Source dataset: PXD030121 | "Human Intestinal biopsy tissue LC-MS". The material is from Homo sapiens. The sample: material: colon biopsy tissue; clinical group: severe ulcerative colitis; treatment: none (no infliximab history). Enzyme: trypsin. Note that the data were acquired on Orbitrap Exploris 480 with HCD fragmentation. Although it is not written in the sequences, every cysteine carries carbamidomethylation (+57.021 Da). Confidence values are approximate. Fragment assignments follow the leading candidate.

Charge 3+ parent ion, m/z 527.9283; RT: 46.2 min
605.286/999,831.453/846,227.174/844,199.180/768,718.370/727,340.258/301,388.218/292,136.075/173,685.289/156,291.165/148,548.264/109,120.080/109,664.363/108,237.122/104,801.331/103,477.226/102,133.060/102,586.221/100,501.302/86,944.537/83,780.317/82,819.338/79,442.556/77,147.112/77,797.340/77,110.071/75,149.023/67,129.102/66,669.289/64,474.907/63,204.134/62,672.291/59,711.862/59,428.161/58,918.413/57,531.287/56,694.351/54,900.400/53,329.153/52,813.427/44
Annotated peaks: {"imm. F": 120.080, "y1-H2O+": 129.102, "imm. Y": 136.075, "y1+": 147.112, "y2+": 204.134, "y3+": 291.165, "y4+": 388.218, "y5+": 501.302, "y6+": 664.363, "b5-H2O+": 672.291, "b6-H2O+": 801.331, "b6+": 819.338, "b7-H2O+": 900.400, "b7+": 918.413}
Best hit: ECRPFEVYLPSGK
Probability: 99%
Could also be: none in contention
PTMs: only the fixed ones
Molecular formula: C71H108N18O21S
Explained intensity: 20%
Backbone bonds with an ion: 7 of 12
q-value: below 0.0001
Species: Homo sapiens
Precursor neutral mass: 1580.763 Da